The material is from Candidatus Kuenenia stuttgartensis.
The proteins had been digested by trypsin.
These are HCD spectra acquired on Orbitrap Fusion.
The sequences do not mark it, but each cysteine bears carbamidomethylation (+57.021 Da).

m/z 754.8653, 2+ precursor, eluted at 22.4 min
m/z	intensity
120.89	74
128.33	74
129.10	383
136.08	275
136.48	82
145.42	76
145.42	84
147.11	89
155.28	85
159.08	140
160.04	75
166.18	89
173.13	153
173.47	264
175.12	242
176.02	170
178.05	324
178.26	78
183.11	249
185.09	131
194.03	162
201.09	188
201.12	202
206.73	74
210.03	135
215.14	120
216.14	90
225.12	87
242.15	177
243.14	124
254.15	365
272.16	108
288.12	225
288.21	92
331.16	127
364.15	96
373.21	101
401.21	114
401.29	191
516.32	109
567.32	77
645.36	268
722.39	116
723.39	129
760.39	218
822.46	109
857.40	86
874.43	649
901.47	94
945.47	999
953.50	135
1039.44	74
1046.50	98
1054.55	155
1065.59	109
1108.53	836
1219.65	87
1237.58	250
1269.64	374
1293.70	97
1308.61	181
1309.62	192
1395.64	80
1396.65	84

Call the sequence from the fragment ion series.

The precursor sits at m/z 754.8653 with charge 2+, so the neutral mass is 1507.716 Da.

y fragments, read from the C-terminus, starting with one water and one proton (19.018):
y1 175.12: +156.10 = R
y2 288.21: +113.09 = L/I
y3 401.29: +113.08 = L/I
y4 516.32: +115.03 = D
y5 645.36: +129.04 = E
y6 760.39: +115.03 = D
y7 874.43: +114.04 = N
y8 945.47: +71.04 = A
y9 1108.53: +163.06 = Y
y10 1237.58: +129.05 = E
y11 1308.61: +71.03 = A
y12 1395.64: +87.03 = S
Mass difference, last y ion to MH+: 113.08 = L/I

b ions, from the N-terminus, starting at a proton (1.007):
b2 201.12: +200.11 = a gap consistent with L/I + S, or T + V
b3 272.16: +71.04 = A
b4 401.21: +129.05 = E

For the matched peptide, LSAEYANDEDIIR, the calculated mass is 1507.715 Da. The steps do not tell L from I, so the letters chosen there are not shown by the ladders.

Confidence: near certain, 99%
Explained peaks: y1+ at 175.12; y2+ at 288.21; y3+ at 401.29; y4+ at 516.32; y5+ at 645.36; y6+ at 760.39; y7+ at 874.43; y8+ at 945.47; y9+ at 1108.53; y10+ at 1237.58; y11+ at 1308.61; y12+ at 1395.64; b2+ at 201.12; b3+ at 272.16; b4+ at 401.21; y7-NH3+ at 857.40; b2-H2O+ at 183.11; b3-H2O+ at 254.15; a2+ at 173.13; a4+ at 373.21; internal SA at 159.08; internal AE at 201.09; internal SAE at 288.12; internal AEY at 364.15; Y immonium at 136.08; y11+ isotope at 1309.62; y12+ isotope at 1396.65